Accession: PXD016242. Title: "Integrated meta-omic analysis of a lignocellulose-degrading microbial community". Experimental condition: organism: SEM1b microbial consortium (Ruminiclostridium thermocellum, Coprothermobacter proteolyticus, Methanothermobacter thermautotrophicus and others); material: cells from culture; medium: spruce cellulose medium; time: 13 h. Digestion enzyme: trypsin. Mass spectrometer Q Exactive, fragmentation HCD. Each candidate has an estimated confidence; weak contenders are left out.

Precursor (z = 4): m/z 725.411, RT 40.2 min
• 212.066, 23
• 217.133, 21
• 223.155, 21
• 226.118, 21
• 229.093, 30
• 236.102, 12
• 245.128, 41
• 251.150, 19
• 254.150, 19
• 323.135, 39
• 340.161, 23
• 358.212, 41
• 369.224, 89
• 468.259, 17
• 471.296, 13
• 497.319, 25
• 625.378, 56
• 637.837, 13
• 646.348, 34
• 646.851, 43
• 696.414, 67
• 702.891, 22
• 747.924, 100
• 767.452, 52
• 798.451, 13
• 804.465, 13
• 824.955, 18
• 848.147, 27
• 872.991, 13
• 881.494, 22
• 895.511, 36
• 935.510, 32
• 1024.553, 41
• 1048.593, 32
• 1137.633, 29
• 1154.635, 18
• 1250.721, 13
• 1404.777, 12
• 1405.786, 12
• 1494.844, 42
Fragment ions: 212.066: b2-NH3+, 217.133: internal PF-CO, 223.155: internal IH-CO, 229.093: b2+, 245.128: internal PF, 251.150: internal IH, 254.150: internal PGV, 340.161: b3-NH3+, 358.212: internal IPF, 369.224: y3+, 471.296: internal IPFI, 497.319: y4+, 625.378: y6+, 637.837: b12-NH3++, 646.348: b12++, 646.851: b12++ isotope, 696.414: y7+, 702.891: b13++, 747.924: y14++, 767.452: y8+, 804.465: y15++, 824.955: b15++, 848.147: y24+++, 872.991: y16++, 881.494: b16++, 895.511: y9+, 1024.553: y10+, 1137.633: y11+, 1154.635: b11+, 1250.721: y12+, 1404.777: b13+, 1405.786: b13+ isotope, 1494.844: y14+
Putative peptide: NNKPGVLNGFIHIPFILEQAAGAKPPR
P(correct): 99%
Other candidates: none found
Formula: C134H212N38O34
Theoretical neutral mass: 2897.6028 Da
Cleavages seen: 14 of 26
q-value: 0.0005
From protein: Pyrrolidone-carboxylate peptidase (pcp, B5Y5X6)
Species: Coprothermobacter proteolyticus
Neutral mass: 2897.615 Da